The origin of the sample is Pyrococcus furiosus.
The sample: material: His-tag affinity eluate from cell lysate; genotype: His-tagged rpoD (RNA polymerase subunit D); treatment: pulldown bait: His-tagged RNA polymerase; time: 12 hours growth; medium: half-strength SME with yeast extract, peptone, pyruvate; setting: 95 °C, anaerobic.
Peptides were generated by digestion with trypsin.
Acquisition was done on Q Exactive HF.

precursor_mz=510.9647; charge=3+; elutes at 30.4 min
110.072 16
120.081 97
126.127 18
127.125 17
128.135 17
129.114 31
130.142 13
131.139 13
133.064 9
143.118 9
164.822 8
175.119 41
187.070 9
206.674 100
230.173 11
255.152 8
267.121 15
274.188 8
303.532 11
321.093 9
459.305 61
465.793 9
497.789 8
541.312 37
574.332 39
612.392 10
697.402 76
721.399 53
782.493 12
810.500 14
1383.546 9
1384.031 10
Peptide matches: {"ARIEAVGIFDGKVR": "confident, 99%"}
PTMs: none; Chemical formula: C68H115N21O19; Theoretical neutral mass: 1529.8678 Da; Precursor error: +2.9 ppm; Matched intensity: 55%; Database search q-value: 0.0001; Source protein: Translation initiation factor 5A (eif5a, Q8U1E4); Location: 43-56; Protein's organism: Pyrococcus furiosus
Assignments: 175.119 (y1+) | 274.188 (y2+) | 459.305 (y4+) | 574.332 (y5+) | 721.399 (y6+) | 541.312 (b5+) | 697.402 (b7+) | 120.081 (imm F) | 129.114 (imm R)